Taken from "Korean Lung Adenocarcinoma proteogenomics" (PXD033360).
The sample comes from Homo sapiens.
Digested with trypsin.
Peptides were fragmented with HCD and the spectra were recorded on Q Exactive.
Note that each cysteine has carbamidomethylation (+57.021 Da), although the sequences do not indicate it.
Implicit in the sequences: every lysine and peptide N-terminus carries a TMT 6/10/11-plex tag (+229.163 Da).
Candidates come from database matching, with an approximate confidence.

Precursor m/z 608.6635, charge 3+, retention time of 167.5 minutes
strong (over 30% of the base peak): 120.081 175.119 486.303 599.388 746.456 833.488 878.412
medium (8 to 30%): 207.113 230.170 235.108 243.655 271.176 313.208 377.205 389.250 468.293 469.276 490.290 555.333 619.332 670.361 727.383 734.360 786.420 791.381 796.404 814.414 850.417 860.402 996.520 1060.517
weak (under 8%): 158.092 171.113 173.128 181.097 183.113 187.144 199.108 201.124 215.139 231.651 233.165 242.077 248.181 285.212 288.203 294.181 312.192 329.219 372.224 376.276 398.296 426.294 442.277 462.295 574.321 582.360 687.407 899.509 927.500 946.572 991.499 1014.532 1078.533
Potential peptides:
1. M[Oxidation]IEN[Deamidated]GSLSFLPTLR: 0.99
Modified residues: oxidation on M1 and deamidation on N4; Monoisotopic mass: 1822.9702 Da; Precursor error: -0.8 ppm; Bonds covered: 13 of 13; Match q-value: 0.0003; Protein: Biglycan (BGN, P21810); Location: 267-280; Order taken from the database: none
Fragment ions: 175.12: y1; 288.20: y2; 389.25: y3; 486.30: y4; 243.66: y4++; 599.39: y5; 746.46: y6; 833.49: y7; 946.57: y8; 377.21: b1; 490.29: b2; 619.33: b3; 734.36: b4; 791.38: b5; 878.41: b6; 991.50: b7; 1078.53: b8; 158.09: y1-NH3; 271.18: y2-NH3; 372.22: y3-NH3; 468.29: y4-H2O; 469.28: y4-NH3; 582.36: y5-NH3; 426.29: b2-CH4SO; 555.33: b3-CH4SO; 670.36: b4-CH4SO; 727.38: b5-CH4SO; 814.41: b6-CH4SO; 860.40: b6-H2O; 927.50: b7-CH4SO; 1014.53: b8-CH4SO; 1060.52: b8-H2O; 462.30: a2; 850.42: a6; 171.11: internal PT-CO; 173.13: internal SL-CO; 181.10: internal PT-H2O; 183.11: internal SL-H2O; 187.14: internal TL-CO; 199.11: internal PT; 201.12: internal SL; 207.11: internal SF-CO; 215.14: internal TL; 235.11: internal SF; 294.18: internal LPT-H2O; 312.19: internal LPT; 120.08: immonium F; 230.17: cleaved tag